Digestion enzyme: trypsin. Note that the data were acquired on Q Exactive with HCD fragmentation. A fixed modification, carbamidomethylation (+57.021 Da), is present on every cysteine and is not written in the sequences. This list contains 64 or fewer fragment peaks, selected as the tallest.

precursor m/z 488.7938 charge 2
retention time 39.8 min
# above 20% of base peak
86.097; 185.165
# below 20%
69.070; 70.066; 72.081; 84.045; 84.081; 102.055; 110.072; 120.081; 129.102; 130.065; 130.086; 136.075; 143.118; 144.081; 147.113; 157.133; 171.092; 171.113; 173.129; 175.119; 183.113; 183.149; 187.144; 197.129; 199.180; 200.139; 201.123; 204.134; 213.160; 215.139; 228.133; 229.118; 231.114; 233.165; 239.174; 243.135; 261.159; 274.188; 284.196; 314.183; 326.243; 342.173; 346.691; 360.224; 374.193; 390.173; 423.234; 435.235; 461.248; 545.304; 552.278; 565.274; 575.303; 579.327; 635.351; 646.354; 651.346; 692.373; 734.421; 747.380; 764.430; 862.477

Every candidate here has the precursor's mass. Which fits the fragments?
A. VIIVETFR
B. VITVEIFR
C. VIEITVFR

Answer: A
In terms of matched b and y ions, the counts are 7 for A, 3 for B and 3 for C.

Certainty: 99%
Peak annotations:
72.081 → V immonium
84.045 → E-H2O immonium
86.097 → L/I immonium
102.055 → E immonium
120.081 → F immonium
175.119 → y1+
185.165 → a2+
201.123 → VE-CO internal
213.160 → b2+
229.118 → VE internal
326.243 → b3+
423.234 → y3+
552.278 → y4+
651.346 → y5+
764.430 → y6+